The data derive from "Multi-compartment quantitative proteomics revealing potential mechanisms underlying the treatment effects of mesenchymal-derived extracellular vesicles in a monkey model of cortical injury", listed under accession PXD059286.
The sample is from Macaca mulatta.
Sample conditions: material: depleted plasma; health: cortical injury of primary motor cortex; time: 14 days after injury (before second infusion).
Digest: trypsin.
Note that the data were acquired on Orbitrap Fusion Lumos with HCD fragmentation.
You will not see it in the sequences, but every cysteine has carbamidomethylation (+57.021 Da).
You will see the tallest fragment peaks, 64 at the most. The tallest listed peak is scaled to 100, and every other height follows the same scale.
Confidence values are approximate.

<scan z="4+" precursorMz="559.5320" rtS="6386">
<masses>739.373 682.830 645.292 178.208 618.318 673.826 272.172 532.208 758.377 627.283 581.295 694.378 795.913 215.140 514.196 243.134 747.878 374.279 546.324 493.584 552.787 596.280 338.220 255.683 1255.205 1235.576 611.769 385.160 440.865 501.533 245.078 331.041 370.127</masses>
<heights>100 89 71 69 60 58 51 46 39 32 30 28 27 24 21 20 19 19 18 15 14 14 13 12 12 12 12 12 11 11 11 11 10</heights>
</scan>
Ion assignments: y_3 +KVK at 374.279, y_5 +GD at 546.324, y_9^2 at 552.787, y_11^2 +EM at 682.830, y_12^2 +I at 739.373, y_13^2 +L at 795.913, b_5 at 532.208, b_6 +L at 645.292, b_7 +L at 758.377, y_11-H2O^2 at 673.826, b_5-H2O at 514.196, b_6-CH4SO at 581.295, b_6-H2O at 627.283, b_7-CH4SO at 694.378, internal EL-CO at 215.140, internal EL at 243.134, internal ED at 245.078
Sequence: M[+15.9949]GPTELLIEMEDWKGDKVK [fairly confident, 90%]
Elemental formula: C98H159N23O32S2
Precursor mass error: +1.2 ppm
Intensity explained: 65%
Precursor neutral mass: 2234.099 Da
Order taken from the database: M1-E5, E9-M10, E11-K14, G15-D16, K17-K19